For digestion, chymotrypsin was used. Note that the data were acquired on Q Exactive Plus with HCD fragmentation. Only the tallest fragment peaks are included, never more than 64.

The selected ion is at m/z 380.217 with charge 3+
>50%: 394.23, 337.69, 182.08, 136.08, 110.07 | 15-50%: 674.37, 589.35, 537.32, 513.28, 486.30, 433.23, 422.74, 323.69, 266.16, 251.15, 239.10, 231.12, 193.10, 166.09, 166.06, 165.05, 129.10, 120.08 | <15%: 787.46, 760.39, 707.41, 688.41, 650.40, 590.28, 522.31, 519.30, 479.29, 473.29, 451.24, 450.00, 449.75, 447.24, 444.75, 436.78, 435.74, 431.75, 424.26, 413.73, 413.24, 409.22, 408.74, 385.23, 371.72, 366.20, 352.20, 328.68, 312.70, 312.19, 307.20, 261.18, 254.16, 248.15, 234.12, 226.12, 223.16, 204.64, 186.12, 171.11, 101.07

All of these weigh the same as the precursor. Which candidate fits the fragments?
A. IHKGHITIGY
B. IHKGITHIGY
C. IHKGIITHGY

Best fit: B

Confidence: 99%
Identified fragments:
110.07,Imm-H
136.08,Imm-Y
171.11,internal GI
182.08,y1
186.12,internal KG
223.16,a2
239.10,y2
251.15,b2
266.16,internal HK
352.20,y6++
385.23,b7-H2O++
394.23,b7++
409.22,internal GITH
435.74,y8-H2O++
444.75,y8++
479.29,b9++
513.28,y9++
590.28,y5
650.40,b6
760.39,y7
787.46,b7